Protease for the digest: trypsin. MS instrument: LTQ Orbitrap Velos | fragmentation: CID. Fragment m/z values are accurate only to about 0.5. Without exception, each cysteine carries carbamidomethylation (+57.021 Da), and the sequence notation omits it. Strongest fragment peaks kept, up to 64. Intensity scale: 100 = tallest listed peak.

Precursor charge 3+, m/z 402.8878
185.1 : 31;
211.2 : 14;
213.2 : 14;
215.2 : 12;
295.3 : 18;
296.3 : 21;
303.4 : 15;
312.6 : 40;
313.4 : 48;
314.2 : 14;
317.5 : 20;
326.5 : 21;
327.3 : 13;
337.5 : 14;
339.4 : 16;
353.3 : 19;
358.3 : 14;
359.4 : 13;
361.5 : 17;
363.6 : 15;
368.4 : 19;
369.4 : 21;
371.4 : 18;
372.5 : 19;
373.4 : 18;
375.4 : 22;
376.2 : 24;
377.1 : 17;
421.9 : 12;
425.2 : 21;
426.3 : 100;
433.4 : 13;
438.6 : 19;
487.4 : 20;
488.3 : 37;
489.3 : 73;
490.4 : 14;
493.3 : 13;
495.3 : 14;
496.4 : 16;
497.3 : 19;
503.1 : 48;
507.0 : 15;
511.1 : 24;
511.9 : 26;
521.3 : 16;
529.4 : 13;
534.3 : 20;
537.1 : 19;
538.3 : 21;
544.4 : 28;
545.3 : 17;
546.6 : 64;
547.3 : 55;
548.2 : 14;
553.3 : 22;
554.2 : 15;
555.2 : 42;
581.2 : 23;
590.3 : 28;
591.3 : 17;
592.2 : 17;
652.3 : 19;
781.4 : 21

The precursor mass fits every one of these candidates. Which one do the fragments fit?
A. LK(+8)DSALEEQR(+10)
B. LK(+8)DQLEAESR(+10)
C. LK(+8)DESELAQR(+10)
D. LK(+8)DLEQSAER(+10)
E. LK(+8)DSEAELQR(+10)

The answer is E, LK(+8)DSEAELQR(+10).

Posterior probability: 99%
Peak assignments: {"185.1": "y1", "313.4": "y2 or y5++", "421.9": "y7++", "426.3": "y3", "511.9": "b9++", "538.3": "y4-NH3 or y9-H2O++", "547.3": "y9++", "555.2": "y4", "581.2": "b5", "652.3": "b6", "781.4": "b7"}